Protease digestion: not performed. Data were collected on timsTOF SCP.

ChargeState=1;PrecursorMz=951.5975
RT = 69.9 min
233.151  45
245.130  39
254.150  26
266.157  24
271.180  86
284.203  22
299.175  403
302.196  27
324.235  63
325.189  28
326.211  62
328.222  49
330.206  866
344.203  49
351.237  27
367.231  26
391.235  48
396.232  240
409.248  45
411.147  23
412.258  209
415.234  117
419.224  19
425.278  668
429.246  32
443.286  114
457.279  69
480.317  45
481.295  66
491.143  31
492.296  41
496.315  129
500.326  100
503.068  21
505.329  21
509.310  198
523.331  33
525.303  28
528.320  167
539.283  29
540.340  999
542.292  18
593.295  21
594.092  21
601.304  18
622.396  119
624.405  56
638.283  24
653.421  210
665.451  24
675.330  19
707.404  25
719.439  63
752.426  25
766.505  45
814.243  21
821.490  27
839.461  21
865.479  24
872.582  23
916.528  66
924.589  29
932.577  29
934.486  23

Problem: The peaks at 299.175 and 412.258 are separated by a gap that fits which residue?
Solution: Gap: 113.083 | Match: leucine or isoleucine (L/I) | Residue mass: 113.084

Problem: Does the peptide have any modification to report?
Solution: Negative.

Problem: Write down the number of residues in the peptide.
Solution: 9 residues.

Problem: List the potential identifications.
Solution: NAIIPLPTI
Reliability: 0.99

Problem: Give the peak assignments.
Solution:
* 233.151 = y2
* 330.206 = y3
* 443.286 = y4
* 540.340 = y5
* 653.421 = y6
* 766.505 = y7
* 299.175 = b3
* 412.258 = b4
* 509.310 = b5
* 622.396 = b6
* 719.439 = b7
* 425.278 = y4-H2O
* 492.296 = b5-NH3
* 271.180 = a3
* 324.235 = IIP internal
* 409.248 = PLPT internal
Probably co-isolated: IPFVAPPLV, 1+, precursor 952.58. Ions: y3 328.222, b4 457.279, y5 496.315, b5 528.320